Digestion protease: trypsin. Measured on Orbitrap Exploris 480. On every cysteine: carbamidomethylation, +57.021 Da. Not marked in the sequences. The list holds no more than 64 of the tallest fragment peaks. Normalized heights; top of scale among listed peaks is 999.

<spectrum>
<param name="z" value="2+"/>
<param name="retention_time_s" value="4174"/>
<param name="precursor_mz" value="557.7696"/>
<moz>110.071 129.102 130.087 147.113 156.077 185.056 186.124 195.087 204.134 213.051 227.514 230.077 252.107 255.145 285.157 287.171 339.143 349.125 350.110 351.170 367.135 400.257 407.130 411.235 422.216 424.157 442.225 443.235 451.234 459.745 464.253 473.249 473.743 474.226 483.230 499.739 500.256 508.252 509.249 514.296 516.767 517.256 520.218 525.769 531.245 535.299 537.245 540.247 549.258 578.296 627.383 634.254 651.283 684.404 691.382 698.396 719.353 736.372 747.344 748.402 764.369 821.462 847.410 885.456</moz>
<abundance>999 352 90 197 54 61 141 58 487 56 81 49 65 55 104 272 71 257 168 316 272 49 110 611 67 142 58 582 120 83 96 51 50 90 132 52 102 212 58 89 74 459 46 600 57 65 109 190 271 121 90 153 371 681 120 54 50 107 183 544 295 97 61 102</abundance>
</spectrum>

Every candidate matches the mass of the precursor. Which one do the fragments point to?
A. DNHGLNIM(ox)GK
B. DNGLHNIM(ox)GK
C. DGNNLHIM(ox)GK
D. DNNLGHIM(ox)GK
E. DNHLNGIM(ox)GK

Choice A (DNHGLNIM(ox)GK).

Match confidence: near certain
Fragment assignments: 147.113 y1; 204.134 y2; 351.170 y3; 464.253 y4; 578.296 y5; 691.382 y6; 748.402 y7; 885.456 y8; 443.235 y8²⁺; 500.256 y9²⁺; 230.077 b2; 367.135 b3; 424.157 b4; 537.245 b5; 651.283 b6; 764.369 b7; 129.102 y1-H2O; 130.087 y1-NH3; 186.124 y2-H2O; 287.171 y3-CH4SO; 400.257 y4-CH4SO; 514.296 y5-CH4SO; 627.383 y6-CH4SO; 684.404 y7-CH4SO; 821.462 y8-CH4SO; 411.235 y8-CH4SO²⁺; 213.051 b2-NH3; 349.125 b3-H2O; 350.110 b3-NH3; 407.130 b4-NH3; 520.218 b5-NH3; 634.254 b6-NH3; 747.344 b7-NH3; 847.410 b8-CH4SO; 339.143 a3; 509.249 a5; 736.372 a7; 525.769 p-CH4SO²⁺; 549.258 p-NH3²⁺; 195.087 int. HG; 252.107 int. NH; 285.157 int. GLN; 422.216 int. NHGL; 110.071 immonium H